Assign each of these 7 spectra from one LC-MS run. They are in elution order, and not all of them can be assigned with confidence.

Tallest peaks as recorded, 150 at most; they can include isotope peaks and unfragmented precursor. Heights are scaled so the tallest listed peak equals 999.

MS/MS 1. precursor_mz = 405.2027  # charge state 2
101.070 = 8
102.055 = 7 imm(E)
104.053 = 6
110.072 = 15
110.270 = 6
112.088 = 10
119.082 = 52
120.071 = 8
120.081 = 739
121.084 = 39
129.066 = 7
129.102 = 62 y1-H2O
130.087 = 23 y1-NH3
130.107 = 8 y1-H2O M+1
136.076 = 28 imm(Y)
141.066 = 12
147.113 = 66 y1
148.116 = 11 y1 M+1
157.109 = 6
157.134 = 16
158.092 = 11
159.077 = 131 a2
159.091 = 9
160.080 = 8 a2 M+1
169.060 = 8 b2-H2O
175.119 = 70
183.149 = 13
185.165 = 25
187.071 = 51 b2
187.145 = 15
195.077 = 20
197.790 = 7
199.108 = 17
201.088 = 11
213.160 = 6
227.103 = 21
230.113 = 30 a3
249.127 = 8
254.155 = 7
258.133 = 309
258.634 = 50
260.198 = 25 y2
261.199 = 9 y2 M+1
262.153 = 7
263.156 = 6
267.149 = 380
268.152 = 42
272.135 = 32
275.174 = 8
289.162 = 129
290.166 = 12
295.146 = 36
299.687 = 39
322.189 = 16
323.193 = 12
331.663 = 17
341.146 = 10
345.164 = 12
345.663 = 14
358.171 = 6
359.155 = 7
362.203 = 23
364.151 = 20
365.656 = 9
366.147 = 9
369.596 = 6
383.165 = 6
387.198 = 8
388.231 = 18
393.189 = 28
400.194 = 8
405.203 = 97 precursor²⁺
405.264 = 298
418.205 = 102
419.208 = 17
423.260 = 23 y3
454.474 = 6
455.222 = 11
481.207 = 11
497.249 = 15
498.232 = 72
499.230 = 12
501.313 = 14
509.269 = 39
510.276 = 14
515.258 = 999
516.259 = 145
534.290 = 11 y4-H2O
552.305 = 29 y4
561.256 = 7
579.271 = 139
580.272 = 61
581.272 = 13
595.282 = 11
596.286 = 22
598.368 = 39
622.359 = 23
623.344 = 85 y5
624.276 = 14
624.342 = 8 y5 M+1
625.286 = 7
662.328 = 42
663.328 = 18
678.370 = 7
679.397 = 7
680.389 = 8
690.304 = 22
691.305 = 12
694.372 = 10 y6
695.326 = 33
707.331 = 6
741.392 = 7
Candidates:
1. DAAEYLK (very likely, 90%)

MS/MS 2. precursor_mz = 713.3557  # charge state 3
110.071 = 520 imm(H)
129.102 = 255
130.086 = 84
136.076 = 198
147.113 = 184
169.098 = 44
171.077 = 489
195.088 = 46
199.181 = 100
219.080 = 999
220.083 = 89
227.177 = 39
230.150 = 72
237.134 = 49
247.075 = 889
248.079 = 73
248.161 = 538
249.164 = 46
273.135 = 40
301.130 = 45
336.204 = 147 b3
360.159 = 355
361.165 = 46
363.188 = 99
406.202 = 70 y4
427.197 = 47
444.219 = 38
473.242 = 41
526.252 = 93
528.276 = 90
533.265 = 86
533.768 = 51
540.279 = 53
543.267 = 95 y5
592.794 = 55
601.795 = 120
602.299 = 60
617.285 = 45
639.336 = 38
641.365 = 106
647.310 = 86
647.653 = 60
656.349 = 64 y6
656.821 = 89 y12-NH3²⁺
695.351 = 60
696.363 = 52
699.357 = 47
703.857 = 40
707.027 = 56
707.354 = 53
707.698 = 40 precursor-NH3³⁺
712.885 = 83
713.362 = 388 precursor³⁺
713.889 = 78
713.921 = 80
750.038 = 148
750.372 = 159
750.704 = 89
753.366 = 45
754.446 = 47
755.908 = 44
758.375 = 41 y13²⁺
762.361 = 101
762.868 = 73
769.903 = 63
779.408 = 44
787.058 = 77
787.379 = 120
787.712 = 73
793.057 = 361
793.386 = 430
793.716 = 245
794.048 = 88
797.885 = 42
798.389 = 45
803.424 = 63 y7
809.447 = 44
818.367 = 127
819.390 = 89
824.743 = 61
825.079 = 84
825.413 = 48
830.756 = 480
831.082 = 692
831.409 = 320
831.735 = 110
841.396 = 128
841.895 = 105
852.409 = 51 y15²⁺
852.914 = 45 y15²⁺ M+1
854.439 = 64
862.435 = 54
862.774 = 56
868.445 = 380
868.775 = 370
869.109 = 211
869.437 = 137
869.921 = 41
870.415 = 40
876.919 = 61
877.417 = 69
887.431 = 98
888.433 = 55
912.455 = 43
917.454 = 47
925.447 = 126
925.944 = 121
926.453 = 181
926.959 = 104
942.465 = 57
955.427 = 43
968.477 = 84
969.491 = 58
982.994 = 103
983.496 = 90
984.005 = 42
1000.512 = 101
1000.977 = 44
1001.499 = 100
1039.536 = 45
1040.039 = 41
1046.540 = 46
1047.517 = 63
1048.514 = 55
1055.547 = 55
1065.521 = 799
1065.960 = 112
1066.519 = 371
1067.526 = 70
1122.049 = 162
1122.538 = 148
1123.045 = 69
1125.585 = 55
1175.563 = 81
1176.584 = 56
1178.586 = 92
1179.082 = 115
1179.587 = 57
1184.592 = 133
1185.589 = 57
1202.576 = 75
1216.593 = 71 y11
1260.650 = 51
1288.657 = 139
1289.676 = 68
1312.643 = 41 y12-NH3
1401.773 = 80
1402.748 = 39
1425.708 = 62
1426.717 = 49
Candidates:
1. VVHVGMWIGNNQFIHSSGR (likely, 65%)

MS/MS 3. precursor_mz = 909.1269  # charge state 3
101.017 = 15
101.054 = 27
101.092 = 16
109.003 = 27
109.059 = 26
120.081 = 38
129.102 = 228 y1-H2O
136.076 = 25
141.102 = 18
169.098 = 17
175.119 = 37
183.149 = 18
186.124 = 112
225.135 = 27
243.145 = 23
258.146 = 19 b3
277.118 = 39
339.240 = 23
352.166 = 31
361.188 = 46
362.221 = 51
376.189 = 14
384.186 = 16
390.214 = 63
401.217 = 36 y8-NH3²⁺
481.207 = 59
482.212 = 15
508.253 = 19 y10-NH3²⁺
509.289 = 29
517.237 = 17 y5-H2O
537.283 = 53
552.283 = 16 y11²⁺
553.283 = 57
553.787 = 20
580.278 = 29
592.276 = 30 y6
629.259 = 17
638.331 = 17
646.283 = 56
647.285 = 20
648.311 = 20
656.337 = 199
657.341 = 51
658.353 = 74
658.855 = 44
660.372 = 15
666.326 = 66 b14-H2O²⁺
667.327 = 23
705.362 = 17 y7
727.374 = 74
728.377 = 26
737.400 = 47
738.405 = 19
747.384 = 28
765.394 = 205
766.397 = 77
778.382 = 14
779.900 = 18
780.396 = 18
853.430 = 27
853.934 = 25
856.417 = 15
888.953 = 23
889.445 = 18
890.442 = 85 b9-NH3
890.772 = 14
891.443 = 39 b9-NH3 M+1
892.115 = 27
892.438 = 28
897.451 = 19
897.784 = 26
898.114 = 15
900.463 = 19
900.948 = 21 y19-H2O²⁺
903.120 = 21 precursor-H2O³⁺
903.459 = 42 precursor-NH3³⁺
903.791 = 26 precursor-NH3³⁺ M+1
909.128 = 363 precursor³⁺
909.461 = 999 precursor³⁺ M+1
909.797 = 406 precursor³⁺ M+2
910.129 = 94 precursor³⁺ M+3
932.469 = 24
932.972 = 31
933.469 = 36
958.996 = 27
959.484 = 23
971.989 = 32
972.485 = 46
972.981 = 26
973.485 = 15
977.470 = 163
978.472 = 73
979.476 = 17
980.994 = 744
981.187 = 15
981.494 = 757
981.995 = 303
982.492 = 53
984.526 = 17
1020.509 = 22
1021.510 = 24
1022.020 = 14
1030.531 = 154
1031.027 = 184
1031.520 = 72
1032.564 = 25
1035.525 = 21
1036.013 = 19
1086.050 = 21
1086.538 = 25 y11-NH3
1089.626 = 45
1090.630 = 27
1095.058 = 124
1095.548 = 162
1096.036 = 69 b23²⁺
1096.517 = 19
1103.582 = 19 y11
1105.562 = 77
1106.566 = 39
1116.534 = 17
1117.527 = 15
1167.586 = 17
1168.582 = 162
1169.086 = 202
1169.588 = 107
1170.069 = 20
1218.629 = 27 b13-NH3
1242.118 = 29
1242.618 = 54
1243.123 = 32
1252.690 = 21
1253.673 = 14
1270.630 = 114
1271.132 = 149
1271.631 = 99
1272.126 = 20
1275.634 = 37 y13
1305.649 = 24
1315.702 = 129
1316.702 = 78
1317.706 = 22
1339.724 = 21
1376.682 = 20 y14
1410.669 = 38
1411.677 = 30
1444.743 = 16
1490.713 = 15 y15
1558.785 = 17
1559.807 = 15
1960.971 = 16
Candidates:
1. GTVATGRIETGVANTGDAVDIIGMGAEK with a sodium ion in place of a proton (+21.982 Da); the site is not settled (toss-up, 40%)

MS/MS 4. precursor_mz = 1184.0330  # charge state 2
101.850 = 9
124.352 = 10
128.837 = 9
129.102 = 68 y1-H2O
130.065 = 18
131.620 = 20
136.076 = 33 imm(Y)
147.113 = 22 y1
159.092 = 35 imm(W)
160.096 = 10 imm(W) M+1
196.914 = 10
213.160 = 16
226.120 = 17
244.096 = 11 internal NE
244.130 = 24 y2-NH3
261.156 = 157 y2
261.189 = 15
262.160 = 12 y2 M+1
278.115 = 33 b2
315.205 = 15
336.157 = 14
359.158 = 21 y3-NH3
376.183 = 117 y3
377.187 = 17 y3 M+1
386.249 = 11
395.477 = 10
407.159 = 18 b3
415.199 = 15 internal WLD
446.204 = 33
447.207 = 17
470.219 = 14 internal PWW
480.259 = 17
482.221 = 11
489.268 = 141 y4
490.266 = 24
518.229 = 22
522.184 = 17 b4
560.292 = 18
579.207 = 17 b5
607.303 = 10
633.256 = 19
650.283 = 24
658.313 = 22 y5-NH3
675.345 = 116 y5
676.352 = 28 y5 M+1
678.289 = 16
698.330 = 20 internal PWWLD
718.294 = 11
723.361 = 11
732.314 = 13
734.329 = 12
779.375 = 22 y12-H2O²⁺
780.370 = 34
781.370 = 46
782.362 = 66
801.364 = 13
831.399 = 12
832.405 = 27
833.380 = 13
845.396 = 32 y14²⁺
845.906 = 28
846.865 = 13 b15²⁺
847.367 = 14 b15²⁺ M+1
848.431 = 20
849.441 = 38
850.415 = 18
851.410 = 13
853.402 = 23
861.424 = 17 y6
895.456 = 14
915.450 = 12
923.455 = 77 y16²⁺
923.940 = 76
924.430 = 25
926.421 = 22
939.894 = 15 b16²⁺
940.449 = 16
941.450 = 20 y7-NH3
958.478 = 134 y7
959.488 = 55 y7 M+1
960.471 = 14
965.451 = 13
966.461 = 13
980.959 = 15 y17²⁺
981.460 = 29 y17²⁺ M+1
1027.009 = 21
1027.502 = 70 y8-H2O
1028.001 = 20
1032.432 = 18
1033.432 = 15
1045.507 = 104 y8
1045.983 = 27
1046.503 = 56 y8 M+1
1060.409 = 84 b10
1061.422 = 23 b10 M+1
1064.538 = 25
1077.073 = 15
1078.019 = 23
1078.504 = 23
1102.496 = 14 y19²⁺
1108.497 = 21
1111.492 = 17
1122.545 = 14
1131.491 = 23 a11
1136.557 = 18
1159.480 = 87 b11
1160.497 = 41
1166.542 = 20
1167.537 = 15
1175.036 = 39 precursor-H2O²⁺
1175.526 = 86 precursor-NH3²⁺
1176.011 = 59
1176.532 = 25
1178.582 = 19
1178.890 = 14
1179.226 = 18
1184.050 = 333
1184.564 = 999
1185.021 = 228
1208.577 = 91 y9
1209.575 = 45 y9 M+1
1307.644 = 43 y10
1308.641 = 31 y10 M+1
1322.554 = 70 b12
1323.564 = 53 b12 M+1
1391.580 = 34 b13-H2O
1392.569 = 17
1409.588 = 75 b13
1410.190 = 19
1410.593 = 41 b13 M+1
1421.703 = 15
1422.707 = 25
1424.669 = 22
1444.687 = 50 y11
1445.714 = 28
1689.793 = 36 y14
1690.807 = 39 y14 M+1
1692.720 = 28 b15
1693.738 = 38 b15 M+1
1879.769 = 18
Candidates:
1. YNEDGVGGMHVYSPWWLDNK (near certain, 99%)

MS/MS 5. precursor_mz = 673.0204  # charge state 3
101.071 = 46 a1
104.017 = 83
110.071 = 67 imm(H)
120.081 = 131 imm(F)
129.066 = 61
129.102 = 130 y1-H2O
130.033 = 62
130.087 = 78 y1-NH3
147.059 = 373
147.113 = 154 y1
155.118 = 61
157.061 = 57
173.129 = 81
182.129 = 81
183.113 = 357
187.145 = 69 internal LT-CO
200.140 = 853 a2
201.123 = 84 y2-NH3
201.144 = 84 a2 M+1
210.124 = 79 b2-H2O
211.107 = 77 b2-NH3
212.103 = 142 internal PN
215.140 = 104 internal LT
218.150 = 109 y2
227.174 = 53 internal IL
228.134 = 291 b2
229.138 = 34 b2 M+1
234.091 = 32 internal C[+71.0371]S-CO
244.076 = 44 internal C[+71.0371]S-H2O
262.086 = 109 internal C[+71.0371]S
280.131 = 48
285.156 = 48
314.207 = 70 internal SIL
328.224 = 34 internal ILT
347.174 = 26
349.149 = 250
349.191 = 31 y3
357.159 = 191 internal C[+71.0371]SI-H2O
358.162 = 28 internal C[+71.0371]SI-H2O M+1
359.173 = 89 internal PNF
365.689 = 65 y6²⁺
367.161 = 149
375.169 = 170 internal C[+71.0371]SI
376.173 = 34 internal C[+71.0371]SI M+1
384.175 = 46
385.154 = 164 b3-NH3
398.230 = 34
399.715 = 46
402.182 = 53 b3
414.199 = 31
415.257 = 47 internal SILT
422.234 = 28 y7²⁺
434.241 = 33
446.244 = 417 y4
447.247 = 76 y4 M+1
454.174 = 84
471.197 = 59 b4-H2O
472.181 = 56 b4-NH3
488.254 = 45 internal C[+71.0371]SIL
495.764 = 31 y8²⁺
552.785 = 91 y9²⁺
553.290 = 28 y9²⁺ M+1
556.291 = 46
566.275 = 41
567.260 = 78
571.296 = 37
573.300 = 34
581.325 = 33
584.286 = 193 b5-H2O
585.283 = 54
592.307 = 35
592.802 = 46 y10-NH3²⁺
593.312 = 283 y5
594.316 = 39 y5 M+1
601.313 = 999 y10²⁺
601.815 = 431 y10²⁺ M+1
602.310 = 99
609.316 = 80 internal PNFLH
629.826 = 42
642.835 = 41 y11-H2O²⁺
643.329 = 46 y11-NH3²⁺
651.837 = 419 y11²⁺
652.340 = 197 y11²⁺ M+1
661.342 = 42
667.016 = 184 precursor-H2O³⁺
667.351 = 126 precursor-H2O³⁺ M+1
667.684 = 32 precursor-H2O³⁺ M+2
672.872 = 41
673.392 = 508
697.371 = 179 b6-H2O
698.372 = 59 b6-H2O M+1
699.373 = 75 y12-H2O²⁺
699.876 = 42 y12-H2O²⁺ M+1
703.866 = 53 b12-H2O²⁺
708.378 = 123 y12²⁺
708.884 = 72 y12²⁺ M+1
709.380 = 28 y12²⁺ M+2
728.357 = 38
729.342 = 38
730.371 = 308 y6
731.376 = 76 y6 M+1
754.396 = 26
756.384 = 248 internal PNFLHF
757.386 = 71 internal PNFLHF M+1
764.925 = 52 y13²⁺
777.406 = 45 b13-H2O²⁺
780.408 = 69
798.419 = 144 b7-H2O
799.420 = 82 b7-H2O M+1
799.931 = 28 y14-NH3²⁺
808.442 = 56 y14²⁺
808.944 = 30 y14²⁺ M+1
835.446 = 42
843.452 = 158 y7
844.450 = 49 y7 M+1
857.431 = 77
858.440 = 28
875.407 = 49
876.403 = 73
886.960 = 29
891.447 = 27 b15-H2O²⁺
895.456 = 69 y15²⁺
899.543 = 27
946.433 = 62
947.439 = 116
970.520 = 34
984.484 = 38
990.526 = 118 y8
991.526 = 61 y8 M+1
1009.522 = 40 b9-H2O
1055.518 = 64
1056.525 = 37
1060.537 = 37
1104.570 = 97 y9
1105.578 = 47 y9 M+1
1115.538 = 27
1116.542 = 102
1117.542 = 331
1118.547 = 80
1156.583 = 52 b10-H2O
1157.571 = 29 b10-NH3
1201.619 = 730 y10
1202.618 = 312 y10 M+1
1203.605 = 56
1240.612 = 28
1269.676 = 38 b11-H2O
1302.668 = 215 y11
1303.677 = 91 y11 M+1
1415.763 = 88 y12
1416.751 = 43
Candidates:
1. QVC[+71.0371]SILTPNFLHFPMAK (very likely, 90%)

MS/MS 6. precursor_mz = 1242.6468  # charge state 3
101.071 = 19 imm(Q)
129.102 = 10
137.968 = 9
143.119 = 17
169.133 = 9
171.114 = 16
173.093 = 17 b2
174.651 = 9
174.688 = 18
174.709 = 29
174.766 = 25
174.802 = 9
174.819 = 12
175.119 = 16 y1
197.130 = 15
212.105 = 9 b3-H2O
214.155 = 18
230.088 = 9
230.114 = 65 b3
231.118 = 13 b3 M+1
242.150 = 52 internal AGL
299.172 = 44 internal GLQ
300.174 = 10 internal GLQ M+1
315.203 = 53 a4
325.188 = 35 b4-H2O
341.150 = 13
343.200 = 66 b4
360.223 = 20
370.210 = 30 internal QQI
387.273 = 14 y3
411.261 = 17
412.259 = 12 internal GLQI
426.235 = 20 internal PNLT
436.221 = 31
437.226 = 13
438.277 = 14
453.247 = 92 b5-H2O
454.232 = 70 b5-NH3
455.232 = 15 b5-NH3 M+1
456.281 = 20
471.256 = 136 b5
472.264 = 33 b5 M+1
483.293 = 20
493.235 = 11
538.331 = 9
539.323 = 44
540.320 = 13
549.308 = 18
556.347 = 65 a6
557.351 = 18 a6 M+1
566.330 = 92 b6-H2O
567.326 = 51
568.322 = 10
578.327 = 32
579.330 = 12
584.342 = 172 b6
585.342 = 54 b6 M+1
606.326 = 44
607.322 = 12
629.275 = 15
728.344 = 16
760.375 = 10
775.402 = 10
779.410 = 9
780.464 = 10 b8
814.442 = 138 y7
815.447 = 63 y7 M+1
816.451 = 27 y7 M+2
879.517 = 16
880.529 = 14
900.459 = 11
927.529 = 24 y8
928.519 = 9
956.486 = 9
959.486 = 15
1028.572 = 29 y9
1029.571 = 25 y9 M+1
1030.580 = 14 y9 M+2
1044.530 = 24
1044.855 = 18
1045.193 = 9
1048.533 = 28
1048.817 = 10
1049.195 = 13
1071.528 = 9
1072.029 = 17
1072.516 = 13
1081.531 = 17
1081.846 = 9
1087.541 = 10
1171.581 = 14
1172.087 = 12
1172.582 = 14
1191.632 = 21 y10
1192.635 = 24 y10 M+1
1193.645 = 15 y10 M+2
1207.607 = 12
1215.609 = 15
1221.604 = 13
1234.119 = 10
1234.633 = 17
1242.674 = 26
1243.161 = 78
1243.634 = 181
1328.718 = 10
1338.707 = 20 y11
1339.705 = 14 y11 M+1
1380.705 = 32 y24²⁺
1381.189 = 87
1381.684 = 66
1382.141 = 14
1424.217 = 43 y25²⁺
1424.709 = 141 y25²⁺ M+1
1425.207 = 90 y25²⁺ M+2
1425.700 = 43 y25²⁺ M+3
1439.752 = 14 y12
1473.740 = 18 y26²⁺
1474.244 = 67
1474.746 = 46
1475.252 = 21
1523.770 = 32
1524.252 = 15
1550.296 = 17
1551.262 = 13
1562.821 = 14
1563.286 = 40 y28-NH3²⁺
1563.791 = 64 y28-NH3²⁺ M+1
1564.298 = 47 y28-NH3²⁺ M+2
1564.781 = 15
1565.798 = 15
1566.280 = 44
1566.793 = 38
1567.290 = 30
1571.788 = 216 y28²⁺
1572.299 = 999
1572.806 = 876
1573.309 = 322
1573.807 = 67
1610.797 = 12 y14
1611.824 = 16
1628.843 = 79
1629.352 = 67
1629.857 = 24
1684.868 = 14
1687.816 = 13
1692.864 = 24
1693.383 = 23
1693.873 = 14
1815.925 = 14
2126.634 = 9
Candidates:
1. TAGLQIPVVSPNLTEQQIGFGNTFYTLPSNEVLR, carrying a sodium ion in place of a proton (+21.982 Da) at an undetermined site (very likely, 90%)

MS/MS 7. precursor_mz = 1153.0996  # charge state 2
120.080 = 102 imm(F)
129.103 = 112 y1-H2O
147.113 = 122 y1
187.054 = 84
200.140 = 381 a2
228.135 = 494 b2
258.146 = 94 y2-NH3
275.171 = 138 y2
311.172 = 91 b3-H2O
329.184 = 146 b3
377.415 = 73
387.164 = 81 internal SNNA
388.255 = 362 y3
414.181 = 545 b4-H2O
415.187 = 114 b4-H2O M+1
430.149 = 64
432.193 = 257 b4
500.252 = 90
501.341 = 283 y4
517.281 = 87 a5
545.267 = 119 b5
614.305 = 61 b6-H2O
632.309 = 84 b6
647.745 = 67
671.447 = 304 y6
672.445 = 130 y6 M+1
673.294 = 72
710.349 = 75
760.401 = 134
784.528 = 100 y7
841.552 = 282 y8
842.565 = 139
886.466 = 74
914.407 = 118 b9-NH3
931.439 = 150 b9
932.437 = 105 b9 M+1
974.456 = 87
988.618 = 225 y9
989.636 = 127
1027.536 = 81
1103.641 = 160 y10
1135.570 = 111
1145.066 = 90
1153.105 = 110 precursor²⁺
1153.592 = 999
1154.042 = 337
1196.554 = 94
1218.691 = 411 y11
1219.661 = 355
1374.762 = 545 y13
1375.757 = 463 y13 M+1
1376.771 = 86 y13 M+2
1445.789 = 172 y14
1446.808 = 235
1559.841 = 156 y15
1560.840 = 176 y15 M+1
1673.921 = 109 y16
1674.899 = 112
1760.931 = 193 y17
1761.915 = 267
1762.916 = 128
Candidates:
1. NITCISNNAGVDDFGLGLLLQK (very likely, 90%)

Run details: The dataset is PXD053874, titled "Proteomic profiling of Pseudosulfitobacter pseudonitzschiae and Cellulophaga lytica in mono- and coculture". Organisms in this study: Cellulophaga lytica and Pseudosulfitobacter pseudonitzschiae. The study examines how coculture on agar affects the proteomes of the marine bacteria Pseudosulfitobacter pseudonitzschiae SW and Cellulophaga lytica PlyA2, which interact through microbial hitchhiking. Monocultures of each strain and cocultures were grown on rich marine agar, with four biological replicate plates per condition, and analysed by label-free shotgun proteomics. Sample details: material: cells from agar colonies; medium: RMAR agar (1.2% agar). Digested with trypsin. For these measurements the instrument was Orbitrap Exploris 480 and fragmentation was done by HCD.